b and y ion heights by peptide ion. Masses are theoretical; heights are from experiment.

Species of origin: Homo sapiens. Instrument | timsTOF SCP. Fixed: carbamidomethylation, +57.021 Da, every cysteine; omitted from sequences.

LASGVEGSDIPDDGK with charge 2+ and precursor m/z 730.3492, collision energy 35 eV
272.160 36 "b3"
319.161 31 "y3"
329.182 36 "b4"
428.250 36 "b5"
434.188 46 "y4"
531.241 100 "y5"
557.293 38 "b6"
614.314 23 "b7"
644.325 51 "y6"
701.346 35 "b8"
759.352 20 "y7"
816.373 56 "b9"
846.384 18 "y8"
903.405 42 "y9"
929.457 18 "b10"
1032.448 43 "y10"
1256.564 22 "b13"

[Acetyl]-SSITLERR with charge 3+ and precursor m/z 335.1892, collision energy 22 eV
217.082 81 "b2"
287.177 89 "y4(2+)"
331.220 30 "y2"
337.701 100 "y5(2+)"
394.243 69 "y6(2+)"
460.263 89 "y3"
573.347 54 "y4"
674.394 90 "y5"

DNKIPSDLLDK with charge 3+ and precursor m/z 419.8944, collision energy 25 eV
262.140 100 "y2"
375.224 62 "y3"
471.256 99 "b4"
770.368 78 "b7"
900.504 11 "y8"